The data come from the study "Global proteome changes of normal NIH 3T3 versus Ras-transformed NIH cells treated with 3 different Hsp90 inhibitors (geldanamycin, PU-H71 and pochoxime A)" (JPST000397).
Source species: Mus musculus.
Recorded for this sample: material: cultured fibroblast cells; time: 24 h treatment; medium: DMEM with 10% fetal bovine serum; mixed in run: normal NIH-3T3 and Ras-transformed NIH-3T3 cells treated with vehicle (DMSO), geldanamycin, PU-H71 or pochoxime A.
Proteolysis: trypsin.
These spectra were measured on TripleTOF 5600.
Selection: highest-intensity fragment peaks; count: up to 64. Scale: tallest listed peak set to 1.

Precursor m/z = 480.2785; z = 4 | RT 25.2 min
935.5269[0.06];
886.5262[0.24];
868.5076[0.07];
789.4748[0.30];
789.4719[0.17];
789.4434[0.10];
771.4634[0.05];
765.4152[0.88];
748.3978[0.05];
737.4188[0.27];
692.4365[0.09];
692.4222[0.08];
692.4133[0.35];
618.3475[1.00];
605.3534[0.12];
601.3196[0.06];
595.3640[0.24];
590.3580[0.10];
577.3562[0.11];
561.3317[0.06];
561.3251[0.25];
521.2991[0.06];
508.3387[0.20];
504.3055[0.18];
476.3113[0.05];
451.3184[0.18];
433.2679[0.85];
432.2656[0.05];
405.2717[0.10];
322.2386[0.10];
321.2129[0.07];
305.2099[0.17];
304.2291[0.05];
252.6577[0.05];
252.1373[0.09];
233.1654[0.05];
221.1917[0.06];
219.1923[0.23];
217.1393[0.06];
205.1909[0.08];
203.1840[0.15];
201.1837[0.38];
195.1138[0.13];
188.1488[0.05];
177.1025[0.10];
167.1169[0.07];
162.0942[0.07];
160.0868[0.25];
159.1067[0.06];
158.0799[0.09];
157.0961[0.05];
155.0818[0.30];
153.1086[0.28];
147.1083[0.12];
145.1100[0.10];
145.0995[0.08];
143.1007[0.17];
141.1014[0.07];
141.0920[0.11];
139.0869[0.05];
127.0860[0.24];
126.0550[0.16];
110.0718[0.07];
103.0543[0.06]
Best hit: (+304.21)-QAGGFLGPPPPSGK(+304.21), probability 99%
Mass error: -4.4 ppm
Source protein: Calcium load-activated calcium channel (Tmco1, Q921L3)
Protein's organism: Mus musculus
Measured neutral mass: 1917.085 Da
Ion assignments: internal-GP-CO = 127.0860; internal-GP = 155.0818; internal-PP-CO = 167.1169; internal-PP = 195.1138; cleaved tag = 305.2099; a1 = 405.2717; b1 = 433.2679; y1 = 451.3184; a2 = 476.3113; b2 = 504.3055; y2 = 508.3387; b3 = 561.3317; y9^2 = 577.3562; a4 = 590.3580; y3 = 595.3640; b4-NH3 = 601.3196; b4 = 618.3475; y4 = 692.4222; a5 = 737.4188; b5-NH3 = 748.3978; b5 = 765.4152; y5-H2O = 771.4634; y5 = 789.4748; y6-H2O = 868.5076; y6 = 886.5262; b7 = 935.5269